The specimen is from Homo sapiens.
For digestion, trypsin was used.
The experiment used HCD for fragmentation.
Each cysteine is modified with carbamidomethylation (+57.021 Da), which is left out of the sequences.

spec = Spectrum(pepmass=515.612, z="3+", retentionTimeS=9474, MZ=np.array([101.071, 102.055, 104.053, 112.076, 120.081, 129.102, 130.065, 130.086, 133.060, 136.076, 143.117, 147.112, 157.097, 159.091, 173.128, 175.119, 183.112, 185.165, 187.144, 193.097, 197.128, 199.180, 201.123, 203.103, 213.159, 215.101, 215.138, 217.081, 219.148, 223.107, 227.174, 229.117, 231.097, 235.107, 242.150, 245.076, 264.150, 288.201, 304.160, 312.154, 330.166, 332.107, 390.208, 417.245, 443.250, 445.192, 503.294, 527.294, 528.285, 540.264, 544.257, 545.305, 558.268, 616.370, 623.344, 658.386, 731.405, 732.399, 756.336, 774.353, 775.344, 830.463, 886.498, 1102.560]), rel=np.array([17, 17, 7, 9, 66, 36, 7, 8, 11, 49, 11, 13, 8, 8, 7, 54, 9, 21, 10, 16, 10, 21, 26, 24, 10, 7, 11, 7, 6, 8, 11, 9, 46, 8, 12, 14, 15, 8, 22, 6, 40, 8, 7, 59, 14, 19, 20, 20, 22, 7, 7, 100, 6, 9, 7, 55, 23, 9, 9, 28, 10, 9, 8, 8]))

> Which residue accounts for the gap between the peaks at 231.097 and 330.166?
The interval measures 99.069 and matches valine (V), residue mass 99.068.

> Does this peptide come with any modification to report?
No, none.

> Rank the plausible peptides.
TEVLSEDLLQIER
Probability correct: 0.99

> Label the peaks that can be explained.
101.071,immonium Q
102.055,immonium E
173.128,int. LS-CO
175.119,y1
183.112,int. LS-H2O
185.165,int. VL-CO
199.180,int. LL-CO
201.123,int. LS
203.103,a2
213.159,int. VL
217.081,int. SE
227.174,int. LL
229.117,int. EV
231.097,b2
242.150,int. LQ
245.076,int. ED
264.150,y4-H2O++
304.160,y2
312.154,b3-H2O
330.166,b3
332.107,int. SED
417.245,y3
443.250,b4
445.192,int. LSED
527.294,y4-H2O
545.305,y4
658.386,y5
756.336,b7-H2O
774.353,b7
886.498,y7

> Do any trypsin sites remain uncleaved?
None were missed.

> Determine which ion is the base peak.
m/z 545.305 corresponds to y4, i.e. the last 4 residues (QIER), charge 1+.

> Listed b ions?
b2, b3, b4 and b7.